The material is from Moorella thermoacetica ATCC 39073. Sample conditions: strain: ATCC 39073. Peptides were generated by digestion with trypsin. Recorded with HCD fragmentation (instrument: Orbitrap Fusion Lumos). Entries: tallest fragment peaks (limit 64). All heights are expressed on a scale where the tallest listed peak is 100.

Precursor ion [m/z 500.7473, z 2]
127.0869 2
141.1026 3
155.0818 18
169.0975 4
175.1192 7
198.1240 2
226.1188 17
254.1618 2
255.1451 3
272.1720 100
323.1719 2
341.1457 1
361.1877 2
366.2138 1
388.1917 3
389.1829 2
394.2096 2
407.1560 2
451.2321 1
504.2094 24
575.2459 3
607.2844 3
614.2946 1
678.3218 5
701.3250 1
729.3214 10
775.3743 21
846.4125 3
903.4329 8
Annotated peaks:
175.1192	y1
272.1720	y2
607.2844	y5
678.3218	y6
775.3743	y7
388.1917	y7 2+
846.4125	y8
903.4329	y9
155.0818	b2
226.1188	b3
323.1719	b4
394.2096	b5
451.2321	b6
614.2946	b7
729.3214	b8
254.1618	y2-H2O
255.1451	y2-NH3
127.0869	a2
198.1240	a3
366.2138	a5
701.3250	a8
141.1026	int AP-CO
169.0975	int AP
389.1829	int PAGY
407.1560	int AGYD
504.2094	int PAGYD
Matches:
#1 PGAPAGYDPR, probability 99%
Modifications: none
Calculated monoisotopic mass: 999.4774 Da
Bond coverage: 9 of 9
Specificity: one end was not made by the enzyme
Order not shown by the fragments: none